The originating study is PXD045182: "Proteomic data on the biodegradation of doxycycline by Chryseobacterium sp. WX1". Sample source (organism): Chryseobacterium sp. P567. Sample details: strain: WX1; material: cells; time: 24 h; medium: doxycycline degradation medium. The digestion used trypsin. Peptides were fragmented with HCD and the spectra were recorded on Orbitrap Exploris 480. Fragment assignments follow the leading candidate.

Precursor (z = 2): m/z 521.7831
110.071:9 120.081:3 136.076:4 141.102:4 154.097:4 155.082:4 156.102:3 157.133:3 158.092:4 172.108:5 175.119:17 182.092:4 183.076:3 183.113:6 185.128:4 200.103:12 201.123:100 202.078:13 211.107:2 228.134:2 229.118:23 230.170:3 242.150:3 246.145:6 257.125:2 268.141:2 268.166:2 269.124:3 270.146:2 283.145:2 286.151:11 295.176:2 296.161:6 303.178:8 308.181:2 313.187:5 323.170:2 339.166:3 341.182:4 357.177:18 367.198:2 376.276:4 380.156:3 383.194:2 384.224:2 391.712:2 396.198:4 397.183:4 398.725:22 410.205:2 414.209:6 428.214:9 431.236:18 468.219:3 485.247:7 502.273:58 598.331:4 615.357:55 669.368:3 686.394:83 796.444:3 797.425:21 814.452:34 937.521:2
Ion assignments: 157.133 [AL-CO internal] | 158.092 [y1-NH3] | 172.108 [QA-CO internal] | 175.119 [y1] | 185.128 [AL internal] | 200.103 [QA internal] | 201.123 [a2] | 211.107 [b2-H2O] | 229.118 [b2] | 242.150 [LQ internal] | 257.125 [QQ internal] | 286.151 [y2-NH3] | 303.178 [y2] | 308.181 [y5^2+] | 313.187 [LQA internal] | 339.166 [b3-H2O] | 357.177 [b3] | 384.224 [QALA internal] | 410.205 [b4-H2O] | 414.209 [y3-NH3] | 428.214 [b4] | 431.236 [y3] | 485.247 [y4-NH3] | 502.273 [y4] | 598.331 [y5-NH3] | 615.357 [y5] | 669.368 [y6-NH3] | 686.394 [y6] | 797.425 [y7-NH3] | 814.452 [y7]
Rank 1: DLQALAQQR
Confidence: 99%
Elemental formula: C43H75N15O15 | Precursor mass error: -4.8 ppm | Intensity explained: 79% | Measured neutral mass: 1041.552 Da | Residues whose order the peaks leave open: D1-L2